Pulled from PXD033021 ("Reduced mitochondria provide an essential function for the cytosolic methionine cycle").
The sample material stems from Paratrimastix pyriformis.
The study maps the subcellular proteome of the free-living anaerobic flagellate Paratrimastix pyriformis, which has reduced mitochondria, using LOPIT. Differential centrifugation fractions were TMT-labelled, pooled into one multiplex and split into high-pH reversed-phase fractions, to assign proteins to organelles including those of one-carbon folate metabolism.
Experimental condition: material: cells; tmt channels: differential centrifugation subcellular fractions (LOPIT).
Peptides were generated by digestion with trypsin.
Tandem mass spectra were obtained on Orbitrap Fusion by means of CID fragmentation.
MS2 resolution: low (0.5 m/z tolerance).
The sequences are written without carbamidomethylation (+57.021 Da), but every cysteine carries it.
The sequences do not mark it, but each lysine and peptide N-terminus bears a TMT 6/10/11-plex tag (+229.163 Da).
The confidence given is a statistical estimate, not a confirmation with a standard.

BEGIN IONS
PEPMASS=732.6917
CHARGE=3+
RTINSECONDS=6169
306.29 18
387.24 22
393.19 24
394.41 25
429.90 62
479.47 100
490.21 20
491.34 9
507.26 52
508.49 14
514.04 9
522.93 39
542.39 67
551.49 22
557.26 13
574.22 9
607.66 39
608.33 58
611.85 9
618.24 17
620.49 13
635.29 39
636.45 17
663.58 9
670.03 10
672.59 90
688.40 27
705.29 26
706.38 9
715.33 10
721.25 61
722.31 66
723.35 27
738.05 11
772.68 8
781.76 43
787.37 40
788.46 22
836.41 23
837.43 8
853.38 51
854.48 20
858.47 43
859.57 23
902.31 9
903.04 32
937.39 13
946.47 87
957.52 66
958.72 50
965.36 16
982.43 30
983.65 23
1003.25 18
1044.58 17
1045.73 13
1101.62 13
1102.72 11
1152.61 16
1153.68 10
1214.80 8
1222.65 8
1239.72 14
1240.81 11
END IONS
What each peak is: {"306.29": "y2", "393.19": "y3", "490.21": "y4-NH3", "507.26": "y4", "522.93": "b10^2", "542.39": "b11-H2O^2", "551.49": "b11^2", "557.26": "b4-NH3", "574.22": "b4", "608.33": "b12^2", "618.24": "y5-NH3", "620.49": "y11^2", "635.29": "y5", "636.45": "y5 M+1", "663.58": "b13-H2O^2", "670.03": "y12^2", "672.59": "b13^2", "688.40": "b6", "705.29": "y13^2 or y6-NH3", "722.31": "y6", "723.35": "y6 M+1", "738.05": "b14^2", "781.76": "b15^2", "787.37": "b7", "788.46": "b7 M+1", "836.41": "b16-H2O^2 or y7-NH3", "853.38": "y7", "854.48": "y7 M+1", "858.47": "b8", "859.57": "b8 M+1", "902.31": "b17^2", "957.52": "b9", "958.72": "b9 M+1", "965.36": "y8-NH3", "982.43": "y8", "1044.58": "b10", "1045.73": "b10 M+1", "1101.62": "b11", "1102.72": "b11 M+1", "1152.61": "y10", "1153.68": "y10 M+1", "1214.80": "b12"}
Best match: ASN(+0.98)AGGVAVSGLEMSQNSMR
ID confidence: strong, 90%
Alternatives: none found
Molecular formula: C85[13C]4H151N26[15N]O33S2
Monoisotopic mass: 2195.0514 Da
Cleavages seen: 14 of 19
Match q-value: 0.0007
Observed mass: 2195.053 Da
Order taken from the database: A1-A4, M19-R20